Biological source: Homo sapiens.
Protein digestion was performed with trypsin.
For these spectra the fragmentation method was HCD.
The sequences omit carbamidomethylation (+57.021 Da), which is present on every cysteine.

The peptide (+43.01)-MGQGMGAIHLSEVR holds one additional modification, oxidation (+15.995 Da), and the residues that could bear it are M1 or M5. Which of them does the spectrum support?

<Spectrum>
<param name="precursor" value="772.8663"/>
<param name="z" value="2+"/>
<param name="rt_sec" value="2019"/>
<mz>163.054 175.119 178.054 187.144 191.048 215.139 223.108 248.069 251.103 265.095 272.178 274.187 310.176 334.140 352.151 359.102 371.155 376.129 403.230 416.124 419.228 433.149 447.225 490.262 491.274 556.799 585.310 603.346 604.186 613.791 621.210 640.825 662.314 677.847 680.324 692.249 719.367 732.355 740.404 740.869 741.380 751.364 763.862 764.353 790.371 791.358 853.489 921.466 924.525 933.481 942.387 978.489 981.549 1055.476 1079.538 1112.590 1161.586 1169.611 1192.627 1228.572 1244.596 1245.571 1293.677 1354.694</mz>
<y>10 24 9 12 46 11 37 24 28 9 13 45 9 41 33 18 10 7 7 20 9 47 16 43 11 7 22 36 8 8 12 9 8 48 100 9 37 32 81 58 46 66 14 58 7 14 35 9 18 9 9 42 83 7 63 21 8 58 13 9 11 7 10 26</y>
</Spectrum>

Agreement with b4 at 433.149, y13²⁺ at 677.847 and y11 at 1169.611 is found for M1 but not for M5. So it is M1: (+43.01)-M(+15.99)GQGMGAIHLSEVR.

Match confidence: strong, 90%
Annotation: 981.549 -> y9, 740.404 -> y6, 740.869 -> precursor-CH4SO²⁺, 1169.611 -> y11, 764.353 -> precursor-NH3²⁺, 677.847 -> y13²⁺, 433.149 -> b4, 191.048 -> b1, 274.187 -> y2, 490.262 -> y4, 603.346 -> y5, 853.489 -> y7, 1354.694 -> y13, 248.069 -> b2, 175.119 -> y1, 585.310 -> y11²⁺, 1112.590 -> y10, 416.124 -> b4-NH3, 359.102 -> b3-NH3, 924.525 -> y8, 763.862 -> precursor-H2O²⁺, 621.210 -> b6, 491.274 -> y9²⁺, 163.054 -> a1, 640.825 -> y12-NH3²⁺, 942.387 -> b9, 692.249 -> b7, 604.186 -> b6-NH3, 403.230 -> y3, 376.129 -> b3, 1055.476 -> b10, 556.799 -> y10²⁺